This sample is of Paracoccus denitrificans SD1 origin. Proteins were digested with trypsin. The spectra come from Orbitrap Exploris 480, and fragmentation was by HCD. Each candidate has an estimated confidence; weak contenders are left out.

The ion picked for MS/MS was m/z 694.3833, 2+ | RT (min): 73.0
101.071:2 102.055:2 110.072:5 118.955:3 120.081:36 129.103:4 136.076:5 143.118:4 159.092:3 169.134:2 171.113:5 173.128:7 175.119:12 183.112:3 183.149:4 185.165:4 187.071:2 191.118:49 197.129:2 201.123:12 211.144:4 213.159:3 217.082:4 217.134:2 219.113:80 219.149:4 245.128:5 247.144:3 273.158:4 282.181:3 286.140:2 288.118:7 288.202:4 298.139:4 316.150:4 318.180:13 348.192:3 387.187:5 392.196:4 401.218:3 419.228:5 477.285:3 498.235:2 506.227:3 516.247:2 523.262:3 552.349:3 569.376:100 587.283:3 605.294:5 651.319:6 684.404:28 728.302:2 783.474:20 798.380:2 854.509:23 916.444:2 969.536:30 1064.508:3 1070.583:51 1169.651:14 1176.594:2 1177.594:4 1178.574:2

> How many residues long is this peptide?
Peptide length = 13 residues.

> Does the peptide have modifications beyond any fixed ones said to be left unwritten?
No, nothing to report.

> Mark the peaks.
y1 +R 175.119; y2 +L 288.202; y5 +PAL 569.376; y6 +D 684.404; y7 +V 783.474; y8 +A 854.509; y9 +D 969.536; y10 +T 1070.583; y11 +V 1169.651; b2 +AF 219.113; b3 +V 318.180; b4 +T 419.228; b6 +DA 605.294; b9 +VDP 916.444; y5-NH3 552.349; b4-H2O 401.218; b5-H2O 516.247; b6-H2O 587.283; a2 191.118; internal AV-CO 143.118; internal AV 171.113; internal VT-CO 173.128; internal VT-H2O 183.112; internal DA 187.071; internal VT 201.123; internal TD 217.082; internal FV-CO 219.149; internal FV 247.144; internal PAL 282.181; internal DAV 286.140; internal TDA 288.118; internal VTD-H2O 298.139; internal VTD 316.150; internal FVT 348.192; internal VTDA 387.187; immonium F 120.081

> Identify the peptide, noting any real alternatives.
#1 AFVTDAVDPALLR - very high, 99%